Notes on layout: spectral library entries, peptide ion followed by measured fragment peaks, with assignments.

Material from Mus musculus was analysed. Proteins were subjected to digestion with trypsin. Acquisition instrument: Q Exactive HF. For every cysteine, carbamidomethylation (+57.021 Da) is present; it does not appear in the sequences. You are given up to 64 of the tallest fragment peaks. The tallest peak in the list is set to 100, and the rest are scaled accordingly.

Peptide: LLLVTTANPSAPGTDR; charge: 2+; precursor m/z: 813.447
800.389|100 "y8"
227.175|97 "b2"
1187.566|48 "y12"
545.267|45 "y5"
199.181|44 "a2"
914.431|38 "y9"
120.081|32
340.261|31 "b3"
985.468|27 "y10"
175.119|26 "y1"
588.288|19
1086.521|16 "y11"
136.076|14
371.167|14
320.160|13
294.182|13
185.165|13 "int. LV-CO"
441.233|12
243.109|11
616.301|11 "y6"
148.060|11
249.124|11
215.140|10
243.135|10
181.097|9
897.403|7 "y9-NH3"
782.372|6 "y8-H2O"
528.246|6 "y5-NH3"
210.026|6
296.197|5 "int. LVT-H2O"
314.210|5 "int. LVT"
201.124|5 "int. VT"
129.103|5
276.135|5
312.193|5
1538.583|4
228.135|4
1331.504|4
133.087|4
703.339|4 "y7"
356.193|4
485.233|4
283.145|4
213.161|4 "int. LV"
171.113|4
221.128|4
227.200|4
310.216|4
987.491|4
295.241|4
259.092|4
173.130|4 "int. VT-CO"
896.422|3 "y9-H2O"
347.171|3
390.184|3
329.147|3
585.182|3
298.212|3
406.197|3
615.319|3
185.091|3 "int. PS"
292.130|3
256.130|3 "int. PSA"
197.128|3
Probability: 0.99

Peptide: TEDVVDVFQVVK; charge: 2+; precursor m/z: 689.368
346.125|100 "b3"
203.103|77 "a2"
231.098|58 "b2"
276.135|40 "int. FQ"
120.081|34 "immonium F"
187.108|32 "int. DV-CO"
834.473|27 "y7"
933.538|26 "y8"
140.071|25
375.204|23 "int. VFQ"
589.300|22
215.103|21 "int. DV"
314.172|20 "int. DVV"
490.230|19 "int. DVFQ"
620.379|18 "y5"
147.113|16 "y1"
245.077|15 "int. ED"
136.076|15
168.066|14
129.102|14 "y1-H2O"
417.198|13 "a4"
185.093|13
328.114|13 "b3-H2O"
345.250|13 "y3"
719.444|13 "y6"
429.197|13 "int. DVVD"
101.071|10 "immonium Q"
228.135|10 "int. QV"
130.086|10 "y1-NH3"
246.182|8 "y2"
399.270|8
199.181|8
456.282|8 "y4-NH3"
474.272|8 "int. VFQV"
445.193|7 "b4"
201.123|7
528.263|7
148.060|7
173.129|7
473.309|7 "y4"
362.172|7 "int. DVF"
461.238|6 "int. VDVF"
227.067|6 "int. ED-H2O"
159.077|6
175.119|6
247.144|5 "int. VF"
171.150|5
102.055|5 "immonium E"
227.176|5
183.150|5
571.287|5
183.113|5
110.072|5
379.198|5
213.087|5 "b2-H2O"
330.180|4
369.321|4
211.145|4
165.102|4
157.134|4
130.050|4
169.098|4
427.184|4 "b4-H2O"
169.134|4
Probability: 0.99

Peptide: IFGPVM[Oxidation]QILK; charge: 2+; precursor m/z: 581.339
120.081|100 "immonium F"
233.165|44 "a2"
837.521|22 "y8-CH4SO"
210.149|21
178.054|20
129.103|18 "y1-H2O"
136.076|18
169.133|17
175.119|17
147.113|16 "y1"
110.072|16
838.513|15
148.061|14
648.374|13 "y5"
584.377|12 "y5-CH4SO"
901.517|12 "y8"
209.164|12
844.494|11 "y7"
210.025|11
130.086|10 "y1-NH3"
127.087|10
155.082|10
675.359|9
261.159|9 "b2"
336.228|9
747.442|8 "y6"
197.129|8
133.086|8
157.134|8
201.124|8
389.184|7 "int. M[Oxidation]QI"
276.101|7
683.445|7 "y6-CH4SO"
260.197|7 "y2"
130.050|7
177.102|6
183.149|6
173.129|6
101.071|6 "immonium Q"
212.103|6
366.178|6
254.149|6 "int. GPV"
185.129|6
185.165|6
311.171|6
143.118|5
183.113|5
180.102|5
199.181|5
203.103|5
205.098|5
226.155|5
262.085|5
207.113|5
472.223|5 "int. PVM[Oxidation]Q"
228.160|5
516.291|4
317.174|4
578.333|4
696.327|4
425.313|4
325.187|3
729.363|3
450.272|3
Probability: 0.99